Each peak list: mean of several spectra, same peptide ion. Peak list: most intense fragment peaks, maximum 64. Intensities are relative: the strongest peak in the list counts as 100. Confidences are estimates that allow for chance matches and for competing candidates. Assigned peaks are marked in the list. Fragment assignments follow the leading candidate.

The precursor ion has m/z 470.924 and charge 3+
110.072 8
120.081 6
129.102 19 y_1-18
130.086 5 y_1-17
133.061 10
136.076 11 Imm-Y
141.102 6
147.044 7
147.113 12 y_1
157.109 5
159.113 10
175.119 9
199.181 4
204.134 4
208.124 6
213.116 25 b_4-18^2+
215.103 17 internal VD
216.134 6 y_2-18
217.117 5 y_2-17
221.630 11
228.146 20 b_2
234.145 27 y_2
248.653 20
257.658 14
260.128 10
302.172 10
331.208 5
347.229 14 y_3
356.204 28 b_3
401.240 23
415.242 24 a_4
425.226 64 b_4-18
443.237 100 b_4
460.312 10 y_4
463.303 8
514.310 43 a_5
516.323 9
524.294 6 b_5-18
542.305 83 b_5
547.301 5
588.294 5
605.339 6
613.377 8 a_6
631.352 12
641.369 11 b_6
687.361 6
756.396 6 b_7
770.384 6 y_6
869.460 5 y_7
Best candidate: RAQSVVDY[Dioxidation]LISK (0.99)
PTMs: dioxidation on Y8
Intensity explained: 72%
Order not shown by the fragments: R1-A2

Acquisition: The sample is from Escherichia coli. Which fragmentation method? HCD.